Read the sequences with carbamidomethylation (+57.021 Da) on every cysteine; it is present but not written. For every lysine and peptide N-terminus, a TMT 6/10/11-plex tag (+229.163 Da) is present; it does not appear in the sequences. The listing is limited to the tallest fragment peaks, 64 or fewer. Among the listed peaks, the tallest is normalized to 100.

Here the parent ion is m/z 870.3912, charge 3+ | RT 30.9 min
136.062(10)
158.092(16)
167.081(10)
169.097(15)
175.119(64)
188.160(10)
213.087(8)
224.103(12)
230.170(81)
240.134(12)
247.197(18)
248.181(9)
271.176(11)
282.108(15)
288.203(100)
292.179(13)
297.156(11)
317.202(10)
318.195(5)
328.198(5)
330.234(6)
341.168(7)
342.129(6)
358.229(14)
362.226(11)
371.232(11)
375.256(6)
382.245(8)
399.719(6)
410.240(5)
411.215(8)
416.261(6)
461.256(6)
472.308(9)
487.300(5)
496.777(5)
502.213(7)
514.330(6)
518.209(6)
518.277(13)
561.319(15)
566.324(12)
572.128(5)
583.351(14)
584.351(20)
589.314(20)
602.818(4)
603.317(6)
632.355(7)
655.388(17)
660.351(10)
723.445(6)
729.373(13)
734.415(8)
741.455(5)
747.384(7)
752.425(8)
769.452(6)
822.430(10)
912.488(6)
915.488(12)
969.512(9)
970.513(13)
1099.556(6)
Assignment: QRS(ph)PAPGS(ph)PDEEGGAEAPAAGIR
Confidence: 99%
Other candidates: n/a
PTMs: phosphorylation on S3 and phosphorylation on S8
Mass error: -0.2 ppm
Bond coverage: 11 of 22
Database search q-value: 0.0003
From protein: Synemin (SYNM, O15061)
Taxon: Homo sapiens
Observed mass: 2608.152 Da
Identified fragments:
mz,ion
288.203,y2
230.170,intact tag
175.119,y1
584.351,y6
655.388,y7
158.092,y1-NH3
583.351,b3-H3PO4
358.229,b1
292.179,b3-H3PO4++
240.134,internal APA
297.156,internal PAAG
271.176,y2-NH3
969.512,y11
341.168,b3++
514.330,b2
330.234,a1
342.129,internal PDE
416.261,y4
912.488,y10
410.240,internal PAAGI
328.198,y7++
487.300,y5

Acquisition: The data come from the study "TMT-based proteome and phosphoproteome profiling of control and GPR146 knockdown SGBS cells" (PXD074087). The origin of the sample is Homo sapiens. Digestion was done with trypsin. Instrument: Orbitrap Fusion Lumos; fragmentation: HCD.